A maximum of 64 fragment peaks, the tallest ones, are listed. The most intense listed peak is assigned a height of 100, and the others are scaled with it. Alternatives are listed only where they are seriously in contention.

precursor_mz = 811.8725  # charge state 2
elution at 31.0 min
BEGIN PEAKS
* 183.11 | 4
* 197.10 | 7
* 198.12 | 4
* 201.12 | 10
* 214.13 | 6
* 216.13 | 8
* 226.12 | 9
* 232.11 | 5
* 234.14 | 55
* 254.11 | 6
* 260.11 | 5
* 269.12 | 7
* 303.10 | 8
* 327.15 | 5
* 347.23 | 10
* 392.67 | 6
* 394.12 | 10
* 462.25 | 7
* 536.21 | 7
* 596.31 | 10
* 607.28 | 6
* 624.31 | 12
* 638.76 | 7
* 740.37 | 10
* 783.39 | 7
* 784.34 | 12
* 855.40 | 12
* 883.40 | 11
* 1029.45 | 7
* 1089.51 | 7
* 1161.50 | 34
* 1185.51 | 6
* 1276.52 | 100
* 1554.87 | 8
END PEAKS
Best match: GRHC[+57.0215]LC[+57.0215]VYDDLSK - firm
Modifications: carbamidomethylation on C4 and carbamidomethylation on C6
Theoretical neutral mass: 1621.7341 Da
Error: -2.2 ppm
Cleavages seen: 7 of 12
Measured neutral mass: 1621.730 Da
Matched peaks:
m/z 1276.52: b10
m/z 234.14: y2
m/z 1161.50: b9
m/z 784.34: b6
m/z 855.40: a7
m/z 624.31: b5
m/z 883.40: b7
m/z 596.31: a5
m/z 347.23: y3
m/z 394.12: internal YDD
m/z 201.12: internal LS
m/z 216.13: y2-18
m/z 197.10: b2-17
m/z 1029.45: b8-17
m/z 462.25: y4
m/z 638.76: b10^2
m/z 214.13: b2
m/z 607.28: b5-17
m/z 392.67: b6^2
m/z 232.11: internal C[+57.0215]V-28
m/z 260.11: internal C[+57.0215]V
m/z 183.11: internal LS-18

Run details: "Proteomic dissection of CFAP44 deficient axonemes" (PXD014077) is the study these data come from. The biological source of the sample is Leishmania mexicana MHOM/GT/2001/U1103. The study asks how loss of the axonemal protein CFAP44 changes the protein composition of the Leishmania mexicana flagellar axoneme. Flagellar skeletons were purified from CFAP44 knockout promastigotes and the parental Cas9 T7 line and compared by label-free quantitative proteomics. Conditions of this sample: strain: MHOM/GT/2001/U1103 Cas9 T7; material: flagellar skeletons (axonemes) of promastigotes; genotype: parental (Cas9 T7); extract: detergent- and salt-insoluble flagellar skeleton fraction. The peptides come from proteins digested with trypsin. Instrument: Q Exactive (fragmentation by HCD).